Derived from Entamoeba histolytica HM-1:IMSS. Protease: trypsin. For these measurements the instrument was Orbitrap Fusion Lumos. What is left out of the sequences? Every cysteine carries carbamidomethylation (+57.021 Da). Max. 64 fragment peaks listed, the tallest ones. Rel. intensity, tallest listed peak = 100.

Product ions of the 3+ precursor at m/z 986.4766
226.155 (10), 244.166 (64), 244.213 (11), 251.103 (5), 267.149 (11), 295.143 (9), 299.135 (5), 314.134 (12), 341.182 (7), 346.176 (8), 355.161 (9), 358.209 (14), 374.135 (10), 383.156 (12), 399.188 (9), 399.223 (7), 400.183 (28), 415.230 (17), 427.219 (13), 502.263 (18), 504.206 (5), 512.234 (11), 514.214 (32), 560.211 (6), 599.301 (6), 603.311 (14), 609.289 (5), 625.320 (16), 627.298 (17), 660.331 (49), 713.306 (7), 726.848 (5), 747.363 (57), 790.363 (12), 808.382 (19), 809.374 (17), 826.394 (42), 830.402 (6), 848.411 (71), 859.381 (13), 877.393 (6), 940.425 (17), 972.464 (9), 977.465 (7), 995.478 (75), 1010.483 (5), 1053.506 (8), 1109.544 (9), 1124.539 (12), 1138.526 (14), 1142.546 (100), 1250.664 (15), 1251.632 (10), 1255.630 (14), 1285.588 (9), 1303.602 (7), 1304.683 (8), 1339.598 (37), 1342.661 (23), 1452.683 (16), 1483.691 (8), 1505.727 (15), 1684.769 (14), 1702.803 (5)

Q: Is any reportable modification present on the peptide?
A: No, nothing to report.

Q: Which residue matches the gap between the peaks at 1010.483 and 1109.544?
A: Spacing 99.061 -> valine (V), residue mass 99.068.

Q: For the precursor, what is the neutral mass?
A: That works out to 2956.408 Da: (m/z − 1.00728) × 3.

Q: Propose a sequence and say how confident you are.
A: SNPTPTDLPSVDDIYSIFFTSGTSGNPK [0.99]

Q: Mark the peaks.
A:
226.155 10 y2-H2O
244.166 64 y2
244.213 11 ?
251.103 5 int. YS
267.149 11 int. FF-CO
295.143 9 int. FF
299.135 5 b3
314.134 12 int. PTD
341.182 7 y3-NH3
346.176 8 ?
355.161 9 ?
358.209 14 y3
374.135 10 ?
383.156 12 b4-NH3
399.188 9 int. PSVD
399.223 7 ?
400.183 28 b4
415.230 17 y4
427.219 13 int. PTDL
502.263 18 y5
504.206 5 ?
512.234 11 int. PTPTD
514.214 32 int. PSVDD
560.211 6 ?
599.301 6 ?
603.311 14 y6
609.289 5 ?
625.320 16 int. PTPTDL
627.298 17 int. PSVDDI
660.331 49 y7
713.306 7 b7
726.848 5 ?
747.363 57 y8
790.363 12 ?
808.382 19 b8-H2O
809.374 17 b8-NH3
826.394 42 b8
830.402 6 y9-H2O
848.411 71 y9
859.381 13 ?
877.393 6 ?
940.425 17 ?
972.464 9 ?
977.465 7 y10-H2O
995.478 75 y10
1010.483 5 b10
1053.506 8 ?
1109.544 9 b11
1124.539 12 y11-H2O
1138.526 14 ?
1142.546 100 y11
1250.664 15 ?
1251.632 10 ?
1255.630 14 y12
1285.588 9 ?
1303.602 7 ?
1304.683 8 ?
1339.598 37 b13
1342.661 23 y13
1452.683 16 b14
1483.691 8 ?
1505.727 15 y14
1684.769 14 b16-H2O
1702.803 5 ?

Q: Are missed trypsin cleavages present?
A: None were missed.

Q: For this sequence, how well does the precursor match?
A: The mass error is +3.4 ppm, as the calculated m/z is 986.4732.